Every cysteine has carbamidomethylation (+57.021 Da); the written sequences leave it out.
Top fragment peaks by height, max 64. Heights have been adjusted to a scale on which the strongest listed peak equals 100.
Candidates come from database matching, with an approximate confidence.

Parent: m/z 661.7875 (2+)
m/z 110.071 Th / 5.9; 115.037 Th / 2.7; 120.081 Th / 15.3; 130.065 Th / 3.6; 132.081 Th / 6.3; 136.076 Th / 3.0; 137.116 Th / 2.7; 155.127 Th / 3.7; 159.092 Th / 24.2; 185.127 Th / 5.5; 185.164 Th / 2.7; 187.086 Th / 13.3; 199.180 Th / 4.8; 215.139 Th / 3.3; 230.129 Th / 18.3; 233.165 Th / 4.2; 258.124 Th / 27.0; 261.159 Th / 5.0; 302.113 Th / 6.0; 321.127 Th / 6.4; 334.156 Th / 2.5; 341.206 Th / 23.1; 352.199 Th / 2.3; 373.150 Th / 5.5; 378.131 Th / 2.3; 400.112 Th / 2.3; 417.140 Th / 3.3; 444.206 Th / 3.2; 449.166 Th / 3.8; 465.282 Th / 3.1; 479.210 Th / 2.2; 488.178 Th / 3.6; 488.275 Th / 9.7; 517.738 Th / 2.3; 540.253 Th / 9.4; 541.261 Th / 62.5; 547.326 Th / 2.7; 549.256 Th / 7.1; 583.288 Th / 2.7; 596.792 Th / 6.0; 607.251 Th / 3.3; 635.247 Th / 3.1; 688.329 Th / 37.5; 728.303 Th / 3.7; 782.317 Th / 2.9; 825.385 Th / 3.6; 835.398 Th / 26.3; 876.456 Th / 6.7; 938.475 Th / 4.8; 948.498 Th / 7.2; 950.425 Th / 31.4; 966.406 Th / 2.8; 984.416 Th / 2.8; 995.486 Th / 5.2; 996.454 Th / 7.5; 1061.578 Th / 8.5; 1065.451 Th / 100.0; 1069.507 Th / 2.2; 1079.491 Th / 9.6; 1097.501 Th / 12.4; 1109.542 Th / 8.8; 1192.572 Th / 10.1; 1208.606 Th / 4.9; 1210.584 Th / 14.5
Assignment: AWDDFFPGSDR(+10.01), probability 99%
PTMs: a heavy SILAC label on R11
Chemical formula: C54[13C]6H77N11[15N]4O19
Calculated mass: 1321.5603 Da
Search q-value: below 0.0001
Protein match: PRA1 family protein 3 (ARL6IP5, O75915)
Protein positions: 10-20
Neutral mass: 1321.560 Da
Residues the ladder does not order: A1-W2, G8-D10
Peaks accounted for: y9 1065.45 | y5 541.26 | y6 688.33 | y8 950.43 | b2 258.12 | y7 835.40 | imm(W) 159.09 | a2 230.13 | imm(F) 120.08 | int WD 302.11 | y1 185.13 | b3 373.15 | b4 488.18 | a5 607.25 | int WDD 417.14 | y4 444.21 | b5 635.25 | b6 782.32 | int DDF 378.13

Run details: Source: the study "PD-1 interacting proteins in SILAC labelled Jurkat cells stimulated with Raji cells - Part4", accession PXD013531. In terms of species, the sample is from Homo sapiens. Sample conditions: strain: Jurkat T cells with heavy-labelled Raji B cells; material: PD-1-OST affinity-purified complexes from cell lysate; extract: Strep-Tactin affinity purification. Enzyme used for proteolysis: trypsin. Instrument of acquisition: Orbitrap Fusion Lumos. Fragment m/z values are singly charged equivalents where a charge could be assigned, and as recorded otherwise.